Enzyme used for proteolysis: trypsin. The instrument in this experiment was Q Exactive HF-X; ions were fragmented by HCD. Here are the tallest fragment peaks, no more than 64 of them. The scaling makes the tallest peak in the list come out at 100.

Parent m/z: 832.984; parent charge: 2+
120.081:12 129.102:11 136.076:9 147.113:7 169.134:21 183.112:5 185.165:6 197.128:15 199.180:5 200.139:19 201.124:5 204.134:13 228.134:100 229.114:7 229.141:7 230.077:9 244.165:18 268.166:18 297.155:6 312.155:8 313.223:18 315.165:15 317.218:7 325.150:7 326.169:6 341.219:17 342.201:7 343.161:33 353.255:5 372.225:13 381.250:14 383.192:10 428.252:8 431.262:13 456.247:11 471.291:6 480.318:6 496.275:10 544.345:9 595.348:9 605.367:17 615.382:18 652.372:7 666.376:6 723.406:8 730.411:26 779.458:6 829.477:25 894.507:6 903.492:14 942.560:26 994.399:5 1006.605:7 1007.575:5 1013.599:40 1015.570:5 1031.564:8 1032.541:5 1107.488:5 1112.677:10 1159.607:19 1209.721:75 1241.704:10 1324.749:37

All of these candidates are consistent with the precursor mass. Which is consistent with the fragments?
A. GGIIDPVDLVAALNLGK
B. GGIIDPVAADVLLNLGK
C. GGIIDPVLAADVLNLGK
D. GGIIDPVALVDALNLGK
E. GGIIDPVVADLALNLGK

Choice D (GGIIDPVALVDALNLGK).

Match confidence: 99%
Ion assignments:
129.102 → y1-H2O
147.113 → y1
169.134 → int. PV-CO
197.128 → int. PV
200.139 → a3
204.134 → y2
228.134 → b3
268.166 → int. PVA
312.155 → int. DPV
313.223 → a4
317.218 → y3
326.169 → int. IDP
341.219 → b4
342.201 → int. IID
381.250 → int. PVAL
383.192 → int. DPVA
428.252 → a5
431.262 → y4
456.247 → b5
480.318 → int. PVALV
544.345 → y5
595.348 → int. PVALVD
605.367 → y12(2+)
615.382 → y6
652.372 → b7
723.406 → b8
730.411 → y7
829.477 → y8
942.560 → y9
1013.599 → y10
1112.677 → y11
1209.721 → y12
1324.749 → y13